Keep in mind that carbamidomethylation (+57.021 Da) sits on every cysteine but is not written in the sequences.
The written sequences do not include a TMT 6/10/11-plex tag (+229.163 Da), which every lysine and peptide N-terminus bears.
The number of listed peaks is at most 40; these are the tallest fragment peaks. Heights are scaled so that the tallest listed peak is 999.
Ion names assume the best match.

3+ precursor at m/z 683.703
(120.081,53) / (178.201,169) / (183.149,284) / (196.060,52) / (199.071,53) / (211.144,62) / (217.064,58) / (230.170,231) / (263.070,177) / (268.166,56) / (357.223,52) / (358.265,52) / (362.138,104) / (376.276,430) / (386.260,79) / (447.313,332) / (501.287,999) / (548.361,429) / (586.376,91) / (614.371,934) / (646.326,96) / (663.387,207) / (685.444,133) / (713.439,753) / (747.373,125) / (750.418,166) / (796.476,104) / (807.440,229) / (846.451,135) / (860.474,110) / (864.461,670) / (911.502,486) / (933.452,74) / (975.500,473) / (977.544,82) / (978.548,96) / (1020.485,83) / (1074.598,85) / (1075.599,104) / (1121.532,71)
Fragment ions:
376.276	y1
447.313	y2
548.361	y3
663.387	y4
750.418	y5
807.440	y6
864.461	y7
977.544	y8
1074.598	y9
386.260	b2
501.287	b3
614.371	b4
713.439	b5
860.474	b6
975.500	b7
846.451	y7-18
796.476	b6-64
911.502	b7-64
358.265	a2
586.376	a4
685.444	a5
183.149	int. PL-28
211.144	int. PL
263.070	int. M(+15.99)D
268.166	int. PLG
362.138	int. VM(+15.99)D
230.170	whole tag
978.548	y8 isotope
1075.599	y9 isotope
Peptide call: GVDIVM(+15.99)DPLGGSDTAK
P(correct): 0.99
Also possible: none
PTMs: oxidation on M6 | Bonds covered: 14 of 15 | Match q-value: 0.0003 | From protein: Synaptic vesicle membrane protein VAT-1 homolog (Vat1, Q62465) | Residues: 269-284 | Residues whose order the peaks leave open: G1-V2

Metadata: Species sampled: Mus musculus. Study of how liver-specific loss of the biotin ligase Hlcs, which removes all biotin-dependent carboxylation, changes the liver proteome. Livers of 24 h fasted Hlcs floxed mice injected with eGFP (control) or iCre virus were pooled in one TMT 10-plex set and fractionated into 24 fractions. Liver lysed in 8 M urea/TEAB, digested with LysC and trypsin, TMT 10-plex labelled, basic pH reverse-phase fractionation into 24 fractions, each run 2 h on Easy nLC 1200 with Orbitrap Fusion Lumos, HCD MS2. Experimental condition: run type: fraction series; material: liver; genotype: Hlcs floxed; time: 24 h fasted; tmt mix: eGFP-injected control and iCre-injected Hlcs liver knockout; fraction: 14. Protein cleavage by trypsin. Data were collected with HCD fragmentation on Orbitrap Fusion Lumos.